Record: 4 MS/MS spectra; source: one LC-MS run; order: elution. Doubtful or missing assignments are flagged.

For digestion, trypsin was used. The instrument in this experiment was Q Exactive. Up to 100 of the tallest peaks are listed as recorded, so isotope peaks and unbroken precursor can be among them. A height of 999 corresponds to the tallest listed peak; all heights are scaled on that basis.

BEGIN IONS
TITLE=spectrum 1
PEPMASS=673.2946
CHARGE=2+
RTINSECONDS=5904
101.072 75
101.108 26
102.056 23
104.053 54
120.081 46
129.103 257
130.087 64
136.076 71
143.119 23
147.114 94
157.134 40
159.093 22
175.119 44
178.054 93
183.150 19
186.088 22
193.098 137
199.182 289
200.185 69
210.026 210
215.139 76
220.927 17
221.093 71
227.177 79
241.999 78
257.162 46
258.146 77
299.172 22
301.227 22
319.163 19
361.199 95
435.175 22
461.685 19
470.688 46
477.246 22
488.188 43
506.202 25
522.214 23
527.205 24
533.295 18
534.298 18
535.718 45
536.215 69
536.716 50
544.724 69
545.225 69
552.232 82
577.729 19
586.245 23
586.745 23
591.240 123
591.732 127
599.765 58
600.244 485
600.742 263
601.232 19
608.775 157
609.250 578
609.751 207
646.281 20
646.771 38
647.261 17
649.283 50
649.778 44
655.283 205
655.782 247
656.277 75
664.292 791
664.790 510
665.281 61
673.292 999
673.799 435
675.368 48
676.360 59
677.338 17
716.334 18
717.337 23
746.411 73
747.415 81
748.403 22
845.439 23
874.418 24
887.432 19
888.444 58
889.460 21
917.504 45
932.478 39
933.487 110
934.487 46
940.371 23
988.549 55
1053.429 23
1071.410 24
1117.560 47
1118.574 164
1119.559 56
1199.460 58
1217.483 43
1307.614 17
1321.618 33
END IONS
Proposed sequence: no confident match

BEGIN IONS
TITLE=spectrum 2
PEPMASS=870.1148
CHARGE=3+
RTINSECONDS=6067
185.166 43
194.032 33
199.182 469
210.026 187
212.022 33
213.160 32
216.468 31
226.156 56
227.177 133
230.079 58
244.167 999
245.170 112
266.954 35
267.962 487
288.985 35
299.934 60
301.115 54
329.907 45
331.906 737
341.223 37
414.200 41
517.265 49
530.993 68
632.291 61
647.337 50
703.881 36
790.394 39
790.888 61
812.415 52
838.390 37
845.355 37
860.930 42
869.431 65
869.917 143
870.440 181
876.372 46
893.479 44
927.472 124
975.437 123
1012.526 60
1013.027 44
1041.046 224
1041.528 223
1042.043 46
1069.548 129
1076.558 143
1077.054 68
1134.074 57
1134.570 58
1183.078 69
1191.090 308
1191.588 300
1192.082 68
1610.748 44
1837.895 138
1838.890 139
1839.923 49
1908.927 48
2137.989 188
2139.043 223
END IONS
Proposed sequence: LINDAGGINGRPVEIIVEDDGTDPK as its M+1 isotope
Certainty: 99%
Fragment ions: 244.17 [y2], 517.27 [y5], 632.29 [y6], 876.37 [y8], 975.44 [y9], 927.47 [y17++], 1012.53 [y19++], 1041.05 [y20++], 1076.56 [y21++], 1134.07 [y22++], 1191.09 [y23++], 227.18 [b2], 341.22 [b3], 703.88 [b14++], 226.16 [y2-H2O], 199.18 [a2], 185.17 [internal IV-CO], 213.16 [internal IV], 230.08 [internal ND], 301.12 [internal NDA], 414.20 [internal INDA], 245.17 [y2 isotope], 1013.03 [y19++ isotope], 1077.05 [y21++ isotope], 1134.57 [y22++ isotope], 1191.59 [y23++ isotope], 1192.08 [y23++ 2nd isotope]

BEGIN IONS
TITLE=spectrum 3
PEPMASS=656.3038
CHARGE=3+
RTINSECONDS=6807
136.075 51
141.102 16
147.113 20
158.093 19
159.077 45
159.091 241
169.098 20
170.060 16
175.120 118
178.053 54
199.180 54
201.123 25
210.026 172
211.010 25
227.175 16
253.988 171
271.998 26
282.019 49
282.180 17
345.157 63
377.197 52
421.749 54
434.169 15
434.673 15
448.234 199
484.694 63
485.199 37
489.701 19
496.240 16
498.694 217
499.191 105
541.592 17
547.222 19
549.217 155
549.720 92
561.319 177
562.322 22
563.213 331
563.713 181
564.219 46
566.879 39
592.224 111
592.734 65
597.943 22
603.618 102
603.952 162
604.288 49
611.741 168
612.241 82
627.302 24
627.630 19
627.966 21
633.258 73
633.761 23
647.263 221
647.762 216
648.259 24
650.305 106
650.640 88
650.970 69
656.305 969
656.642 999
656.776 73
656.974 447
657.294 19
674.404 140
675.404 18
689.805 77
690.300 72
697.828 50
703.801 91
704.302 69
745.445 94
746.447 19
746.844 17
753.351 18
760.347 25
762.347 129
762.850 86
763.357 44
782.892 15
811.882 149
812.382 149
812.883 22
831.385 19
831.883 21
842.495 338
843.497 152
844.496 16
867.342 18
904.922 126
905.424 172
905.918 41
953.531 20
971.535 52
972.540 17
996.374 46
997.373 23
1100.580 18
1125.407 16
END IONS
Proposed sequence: SAWVENAAEEPALIAAMR with a calcium ion in place of two protons (+37.947 Da); the site is not settled
Certainty: 90%
Fragment ions: 175.12 [y1], 377.20 [y3], 448.23 [y4], 561.32 [y5], 674.40 [y6], 745.45 [y7], 842.50 [y8], 421.75 [y8++], 971.54 [y9], 1100.58 [y10], 762.35 [y14++], 811.88 [y15++], 541.59 [y15+++], 904.92 [y16++], 603.62 [y16+++], 159.08 [b2], 345.16 [b3], 996.37 [b9], 158.09 [y1-NH3], 953.53 [y9-H2O], 650.31 [precursor-H2O+++], 656.31 [precursor+++], 141.10 [internal PA-CO], 169.10 [internal PA], 199.18 [internal LI-CO], 227.18 [internal LI], 282.18 [internal PAL], 159.09 [Imm-W], 562.32 [y5 isotope], 603.95 [y16+++ isotope], 604.29 [y16+++ 2nd isotope], 650.64 [precursor-H2O+++ isotope], 650.97 [precursor-H2O+++ 2nd isotope], 656.64 [precursor+++ isotope], 656.97 [precursor+++ 2nd isotope], 675.40 [y6 isotope], 746.45 [y7 isotope], 762.85 [y14++ isotope], 763.36 [y14++ 2nd isotope], 812.38 [y15++ isotope], 812.88 [y15++ 2nd isotope], 843.50 [y8 isotope], 844.50 [y8 2nd isotope], 905.42 [y16++ isotope], 905.92 [y16++ 2nd isotope], 972.54 [y9 isotope], 997.37 [b9 isotope]

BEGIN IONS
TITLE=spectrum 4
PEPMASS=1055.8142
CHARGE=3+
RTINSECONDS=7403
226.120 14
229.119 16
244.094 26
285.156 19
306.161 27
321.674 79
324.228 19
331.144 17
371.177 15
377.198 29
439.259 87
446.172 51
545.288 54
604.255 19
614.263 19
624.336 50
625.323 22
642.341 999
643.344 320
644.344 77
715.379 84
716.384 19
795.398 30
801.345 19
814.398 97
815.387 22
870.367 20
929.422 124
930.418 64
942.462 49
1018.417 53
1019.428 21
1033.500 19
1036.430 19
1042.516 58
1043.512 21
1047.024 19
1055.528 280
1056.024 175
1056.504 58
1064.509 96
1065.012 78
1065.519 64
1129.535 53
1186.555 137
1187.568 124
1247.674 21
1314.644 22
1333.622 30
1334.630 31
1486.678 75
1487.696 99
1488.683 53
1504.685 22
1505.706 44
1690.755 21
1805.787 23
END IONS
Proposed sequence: MAQDWSMSVPLIDGQGNFGSIDGDPPAAMR as its M+2 isotope
Certainty: 80%
Also possible: MAQDWSMSVPLIDGQ[+0.9840]GNFGSIDGDPPAAMR as its M+1 isotope - 5%
The extra dalton could be deamidation or an isotope peak.
Fragment ions for the leading candidate: 306.16 [y2], 377.20 [y3], 545.29 [y5], 642.34 [y6], 321.67 [y6++], 814.40 [y8], 929.42 [y9], 1129.54 [y11], 1186.56 [y12], 1333.62 [y13], 1504.69 [y15], 1064.51 [y21++], 331.14 [b3], 446.17 [b4], 1036.43 [b9], 1486.68 [y15-H2O], 1018.42 [b9-H2O], 229.12 [internal ID], 244.09 [internal QD], 324.23 [internal PLI], 371.18 [internal PAAM], 439.26 [internal PLID], 624.34 [internal PLIDGQ], 643.34 [y6 isotope], 644.34 [y6 2nd isotope], 930.42 [y9 isotope], 1019.43 [b9-H2O isotope], 1065.01 [y21++ isotope], 1065.52 [y21++ 2nd isotope], 1187.57 [y12 isotope], 1334.63 [y13 isotope]